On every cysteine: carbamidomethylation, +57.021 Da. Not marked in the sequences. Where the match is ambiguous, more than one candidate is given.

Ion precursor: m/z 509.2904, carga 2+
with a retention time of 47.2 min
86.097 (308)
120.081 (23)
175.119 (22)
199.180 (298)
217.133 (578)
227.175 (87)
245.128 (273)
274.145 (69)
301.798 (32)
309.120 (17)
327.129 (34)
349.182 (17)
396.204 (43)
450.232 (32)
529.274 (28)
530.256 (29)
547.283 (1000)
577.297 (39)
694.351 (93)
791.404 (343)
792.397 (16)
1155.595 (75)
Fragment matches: 86.097 (immonium L/I); 120.081 (immonium F); 175.119 (y1); 199.180 (a2); 217.133 (internal-PF-28); 227.175 (b2); 245.128 (internal-PF); 274.145 (y5^2+); 349.182 (y3); 396.204 (y7^2+); 450.232 (y4); 529.274 (y5-18); 530.256 (y5-17); 547.283 (y5); 694.351 (y6); 791.404 (y7)
Best hit: LLPFPTSSR
Match confidence: 0.99
Molecular formula: C47H76N12O13
Mass error: +0.8 ppm
Matched intensity: 94%
Measured neutral mass: 1016.566 Da
Order taken from the database: none

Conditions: The sample comes from Sordaria macrospora. The sample: strain: R19027 (wild type); genotype: wild type; genome: PRJNA391581; material: mycelium; time: 7 days; medium: BMM liquid medium; method: trypsin digestion, pH 8. The proteins were cleaved with trypsin.